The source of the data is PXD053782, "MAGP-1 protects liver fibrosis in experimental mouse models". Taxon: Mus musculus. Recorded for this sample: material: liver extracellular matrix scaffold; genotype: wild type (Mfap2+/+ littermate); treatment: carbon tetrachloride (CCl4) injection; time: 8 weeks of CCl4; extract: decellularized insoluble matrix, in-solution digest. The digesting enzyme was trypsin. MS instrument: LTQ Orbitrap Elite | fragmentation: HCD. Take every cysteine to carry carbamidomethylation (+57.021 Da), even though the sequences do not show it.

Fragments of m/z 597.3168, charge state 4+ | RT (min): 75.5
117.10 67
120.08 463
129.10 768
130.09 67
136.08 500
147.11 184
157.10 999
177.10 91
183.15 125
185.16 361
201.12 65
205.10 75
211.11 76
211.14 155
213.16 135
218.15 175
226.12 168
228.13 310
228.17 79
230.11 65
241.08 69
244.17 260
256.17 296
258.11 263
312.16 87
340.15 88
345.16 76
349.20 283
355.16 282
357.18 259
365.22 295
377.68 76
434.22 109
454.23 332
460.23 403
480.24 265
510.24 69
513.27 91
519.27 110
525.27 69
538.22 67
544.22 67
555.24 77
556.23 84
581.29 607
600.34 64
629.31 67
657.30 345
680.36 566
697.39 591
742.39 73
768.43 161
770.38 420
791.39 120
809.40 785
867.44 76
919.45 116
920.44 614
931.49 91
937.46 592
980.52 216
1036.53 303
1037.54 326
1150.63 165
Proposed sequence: LSDGHFIPILGFGTYAPQEVPK
Confidence: very high, 99%
Lower-ranked matches: none close
PTMs: none | Molecular formula: C113H168N26O31 | Theoretical neutral mass: 2385.2369 Da | Mass error: +0.5 ppm | Matched intensity: 42% | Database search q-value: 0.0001 | From protein: Estradiol 17 beta-dehydrogenase 5 (Akr1c6, P70694) | Species: Mus musculus | Precursor neutral mass: 2385.238 Da | Residues whose order the peaks leave open: L1-S2, D3-H5, L10-G11, F12-T14, Q18-V20
Marked peaks:
117.10 67 ?
120.08 463 immonium F
129.10 768 y1-H2O
130.09 67 y1-NH3
136.08 500 immonium Y
147.11 184 y1
157.10 999 ?
177.10 91 ?
183.15 125 ?
185.16 361 ?
201.12 65 b2
205.10 75 ?
211.11 76 ?
211.14 155 ?
213.16 135 ?
218.15 175 ?
226.12 168 ?
228.13 310 ?
228.17 79 ?
230.11 65 ?
241.08 69 ?
244.17 260 y2
256.17 296 ?
258.11 263 ?
312.16 87 ?
340.15 88 ?
345.16 76 ?
349.20 283 y6^2
355.16 282 b4-H2O
357.18 259 QEV internal
365.22 295 ?
377.68 76 ?
434.22 109 b8^2
454.23 332 PQEV internal
460.23 403 ?
480.24 265 ?
510.24 69 b5
513.27 91 ?
519.27 110 ?
525.27 69 ?
538.22 67 ?
544.22 67 ?
555.24 77 ?
556.23 84 ?
581.29 607 ?
600.34 64 y5
629.31 67 ?
657.30 345 b6
680.36 566 y6-NH3
697.39 591 y6
742.39 73 a7
768.43 161 y7
770.38 420 b7
791.39 120 ?
809.40 785 ?
867.44 76 b8
919.45 116 ?
920.44 614 ?
931.49 91 y8
937.46 592 ?
980.52 216 b9
1036.53 303 ?
1037.54 326 ?
1150.63 165 b11